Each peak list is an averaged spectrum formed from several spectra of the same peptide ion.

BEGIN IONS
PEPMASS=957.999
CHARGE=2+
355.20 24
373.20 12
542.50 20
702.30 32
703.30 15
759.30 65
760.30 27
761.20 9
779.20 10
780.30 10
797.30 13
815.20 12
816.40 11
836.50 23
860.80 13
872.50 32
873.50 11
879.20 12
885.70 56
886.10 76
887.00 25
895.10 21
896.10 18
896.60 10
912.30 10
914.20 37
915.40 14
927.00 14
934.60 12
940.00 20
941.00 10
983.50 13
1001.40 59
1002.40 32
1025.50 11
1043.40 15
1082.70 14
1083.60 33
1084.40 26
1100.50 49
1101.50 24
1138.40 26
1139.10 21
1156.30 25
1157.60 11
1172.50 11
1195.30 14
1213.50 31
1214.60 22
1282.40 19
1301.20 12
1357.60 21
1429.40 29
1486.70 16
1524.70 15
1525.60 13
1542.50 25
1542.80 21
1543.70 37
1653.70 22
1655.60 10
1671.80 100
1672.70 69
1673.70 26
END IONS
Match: SLLDEGSLVELGSELEPK
Confidence in the match: 0.99
Molecular formula: C83H139N19O32 | Calculated monoisotopic mass: 1913.9834 Da | Intensity explained: 52% | Cleavages seen: 9 of 17 | Source protein: Acetyl-coenzyme A carboxylase carboxyl transferase subunit beta (accD, P0A9Q5) | Species: Escherichia coli | Residues the ladder does not order: S1-D4, G6-L8, G12-E14, P17-K18
Peaks accounted for: [(373.20, "y3"), (702.30, "y6 or b7"), (759.30, "y7"), (760.30, "y7 13C"), (797.30, "b8-18"), (815.20, "b8"), (872.50, "y8"), (873.50, "y8 13C"), (914.20, "b9 or y17^2"), (1001.40, "y9"), (1002.40, "y9 13C"), (1025.50, "b10-18"), (1043.40, "b10"), (1100.50, "y10"), (1101.50, "y10 13C"), (1138.40, "b11-18"), (1213.50, "y11 or b12"), (1357.60, "y13"), (1429.40, "b14"), (1486.70, "y14"), (1524.70, "b15-18"), (1525.60, "b15-18 13C"), (1542.50, "b15"), (1653.70, "b16-18"), (1671.80, "b16"), (1672.70, "b16 13C")]

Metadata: The sample material stems from Escherichia coli. The spectra were recorded with CID fragmentation. Expect fragment mass errors of up to 0.5 m/z.